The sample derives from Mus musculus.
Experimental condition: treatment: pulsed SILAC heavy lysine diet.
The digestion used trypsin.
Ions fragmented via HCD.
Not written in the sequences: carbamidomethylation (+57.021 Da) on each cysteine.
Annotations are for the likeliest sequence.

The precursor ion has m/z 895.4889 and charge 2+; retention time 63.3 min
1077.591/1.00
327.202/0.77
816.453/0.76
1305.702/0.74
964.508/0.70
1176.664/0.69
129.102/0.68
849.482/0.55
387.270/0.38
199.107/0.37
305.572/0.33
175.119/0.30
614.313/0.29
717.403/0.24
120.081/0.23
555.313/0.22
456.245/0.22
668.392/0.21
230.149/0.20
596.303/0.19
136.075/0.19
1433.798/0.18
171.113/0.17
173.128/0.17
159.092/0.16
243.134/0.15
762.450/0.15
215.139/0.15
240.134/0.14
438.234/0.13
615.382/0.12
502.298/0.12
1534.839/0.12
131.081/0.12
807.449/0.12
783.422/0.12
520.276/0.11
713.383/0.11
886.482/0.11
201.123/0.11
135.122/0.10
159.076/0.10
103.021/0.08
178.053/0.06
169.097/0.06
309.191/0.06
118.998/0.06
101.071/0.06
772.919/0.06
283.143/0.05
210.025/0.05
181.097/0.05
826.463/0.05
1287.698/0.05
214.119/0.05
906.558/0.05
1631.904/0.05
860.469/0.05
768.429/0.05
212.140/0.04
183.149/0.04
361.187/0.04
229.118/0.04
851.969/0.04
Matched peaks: 175.12 = y1; 387.27 = y3; 502.30 = y4; 615.38 = y5; 762.45 = y6; 849.48 = y7; 964.51 = y8; 1077.59 = y9; 1176.66 = y10; 1305.70 = y11; 1433.80 = y12; 717.40 = y12^2+; 1534.84 = y13; 1631.90 = y14; 816.45 = y14^2+; 851.97 = y15^2+; 159.08 = b2; 614.31 = b6; 713.38 = b7; 826.46 = b8; 1287.70 = y11-H2O; 807.45 = y14-H2O^2+; 596.30 = b6-H2O; 131.08 = a2; 886.48 = parent-H2O^2+; 169.10 = internal AP; 171.11 = internal PT-CO; 181.10 = internal PT-H2O; 199.11 = internal PT; 201.12 = internal EV-CO; 212.14 = internal TK-H2O; 229.12 = internal EV; 230.15 = internal TK; 309.19 = internal PTK-H2O; 327.20 = internal PTK; 456.25 = internal PTKE; 555.31 = internal PTKEV; 668.39 = internal PTKEVL; 120.08 = imm F
Best hit: SAPTKEVLDSFLDLVR
Confidence in the match: 99%
Chemical formula: C80H132N20O26
Mass error: +0.6 ppm
Intensity explained: 76%
Protein: Amino acid transporter (Slc1a5, Q5U647)
Species: Mus musculus
Measured neutral mass: 1788.963 Da